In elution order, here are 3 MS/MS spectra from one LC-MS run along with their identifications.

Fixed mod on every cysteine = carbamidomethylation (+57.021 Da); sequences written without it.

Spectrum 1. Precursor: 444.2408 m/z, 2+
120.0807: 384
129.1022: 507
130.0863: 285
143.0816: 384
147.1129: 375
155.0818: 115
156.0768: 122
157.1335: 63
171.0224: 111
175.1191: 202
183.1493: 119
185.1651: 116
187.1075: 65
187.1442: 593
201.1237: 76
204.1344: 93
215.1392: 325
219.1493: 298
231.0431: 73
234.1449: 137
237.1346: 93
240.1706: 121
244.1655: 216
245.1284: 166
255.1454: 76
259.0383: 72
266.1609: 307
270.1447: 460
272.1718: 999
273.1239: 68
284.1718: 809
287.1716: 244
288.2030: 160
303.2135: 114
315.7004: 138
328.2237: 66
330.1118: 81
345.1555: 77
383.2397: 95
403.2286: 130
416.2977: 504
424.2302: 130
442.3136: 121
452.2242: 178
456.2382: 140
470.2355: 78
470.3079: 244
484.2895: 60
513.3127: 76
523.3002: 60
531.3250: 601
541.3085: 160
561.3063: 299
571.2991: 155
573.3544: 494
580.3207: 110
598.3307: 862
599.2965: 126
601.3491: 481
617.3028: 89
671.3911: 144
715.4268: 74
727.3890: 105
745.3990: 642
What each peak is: 147.11: y1 +K, 284.17: y2 +H, 383.24: y3 +V, 484.29: y4 +T, 541.31: y5 +G, 598.33: y6 +G, 745.40: y7 +F, 143.08: b1 +(+43.01)-V, 129.10: y1-H2O, 130.09: y1-NH3, 266.16: y2-H2O, 523.30: y5-H2O, 580.32: y6-H2O, 727.39: y7-H2O, 120.08: F immonium
Hits:
* (+43.01)-VFGGTVHK (0.99)
Calculated mass: 886.4661 Da
Matched intensity: 35%
Cleavages seen: 7 of 7

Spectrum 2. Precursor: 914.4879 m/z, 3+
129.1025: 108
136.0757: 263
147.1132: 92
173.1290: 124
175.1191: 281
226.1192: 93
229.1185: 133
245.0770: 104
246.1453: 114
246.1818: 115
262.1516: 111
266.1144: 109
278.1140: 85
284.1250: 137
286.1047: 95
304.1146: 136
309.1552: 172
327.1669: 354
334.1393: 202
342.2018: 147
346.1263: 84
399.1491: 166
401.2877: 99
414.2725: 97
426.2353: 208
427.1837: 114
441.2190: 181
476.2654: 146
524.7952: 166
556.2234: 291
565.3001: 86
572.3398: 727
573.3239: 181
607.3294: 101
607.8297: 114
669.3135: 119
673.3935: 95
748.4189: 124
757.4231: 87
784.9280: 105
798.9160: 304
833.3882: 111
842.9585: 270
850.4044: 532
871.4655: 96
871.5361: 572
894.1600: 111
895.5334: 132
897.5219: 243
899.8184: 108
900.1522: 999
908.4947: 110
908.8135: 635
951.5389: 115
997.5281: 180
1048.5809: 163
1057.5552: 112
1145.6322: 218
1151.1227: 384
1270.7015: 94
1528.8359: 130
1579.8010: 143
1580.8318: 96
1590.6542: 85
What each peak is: 175.12: y1 +R, 757.42: y7, 951.54: y9 +PP, 476.27: y9++, 1048.58: y10 +P, 524.80: y10++, 1145.63: y11 +P, 573.32: y11++, 1528.84: y16, 842.96: y17++ +R, 997.53: y20++ +PPD, 1151.12: y23++ +PPL, 441.22: b4, 748.42: b7 +PPL, 1057.56: b10 +PPD, 607.33: b11++ +R, 798.92: b16++, 1579.80: b16-NH3, 908.49: precursor-H2O+++, 908.81: precursor-NH3+++, 226.12: internal GAP, 607.83: b11++ 13C
Hits:
* (+43.01)-SGPRPPLPPDRPSAGAPPPPPPSTSIR (0.90)
Calculated mass: 2740.4409 Da
Matched intensity: 35%
Cleavages seen: 9 of 26

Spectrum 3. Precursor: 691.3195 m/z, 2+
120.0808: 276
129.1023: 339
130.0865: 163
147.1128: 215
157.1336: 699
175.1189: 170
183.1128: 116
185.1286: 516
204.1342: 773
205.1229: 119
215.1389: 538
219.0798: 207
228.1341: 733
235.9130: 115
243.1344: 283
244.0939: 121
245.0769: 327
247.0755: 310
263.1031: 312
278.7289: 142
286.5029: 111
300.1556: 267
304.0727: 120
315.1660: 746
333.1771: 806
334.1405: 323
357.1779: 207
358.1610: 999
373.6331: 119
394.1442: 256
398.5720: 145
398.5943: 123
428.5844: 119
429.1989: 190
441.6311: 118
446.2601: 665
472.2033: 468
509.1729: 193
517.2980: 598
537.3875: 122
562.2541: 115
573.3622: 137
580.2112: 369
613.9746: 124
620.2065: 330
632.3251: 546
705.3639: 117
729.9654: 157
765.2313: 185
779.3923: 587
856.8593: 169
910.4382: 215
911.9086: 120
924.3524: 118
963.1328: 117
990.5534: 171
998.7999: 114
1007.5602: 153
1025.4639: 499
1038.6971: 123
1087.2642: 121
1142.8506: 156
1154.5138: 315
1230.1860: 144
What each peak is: 147.11: y1 +K, 204.13: y2 +G, 333.18: y3 +E, 446.26: y4 +L, 517.30: y5 +A, 632.33: y6 +D, 779.39: y7 +F, 910.44: y8 +M, 1025.46: y9 +D, 1154.51: y10 +E, 228.13: b2 +(+43.01)-AL, 357.18: b3 +E, 472.20: b4 +D, 129.10: y1-H2O, 130.09: y1-NH3, 315.17: y3-H2O, 157.13: internal AL-CO, 185.13: internal AL, 215.14: internal LE-CO, 219.08: internal DM-CO, 243.13: internal LE, 245.08: internal ED, 247.08: internal DM, 263.10: internal FD, 300.16: internal DAL, 334.14: internal FDA, 358.16: internal LED, 394.14: internal DMF, 429.20: internal DALE, 509.17: internal DMFD, 120.08: F immonium
Hits:
* (+43.01)-ALEDMFDALEGK (0.99)
Calculated mass: 1380.6231 Da
Matched intensity: 74%
Cleavages seen: 10 of 11

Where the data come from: The sample was prepared from Homo sapiens. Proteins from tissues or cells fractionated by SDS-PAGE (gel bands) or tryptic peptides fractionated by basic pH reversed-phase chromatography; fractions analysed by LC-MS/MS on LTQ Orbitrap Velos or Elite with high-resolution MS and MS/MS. Sample conditions: clinical group: histologically normal; time: adult; material: monocytes; extract: basic reversed-phase peptide fractionation; method: basic reversed-phase fractionation, LTQ Orbitrap Elite; fraction: 09. Enzymatic digestion was performed using trypsin. Note that fragmentation was by HCD.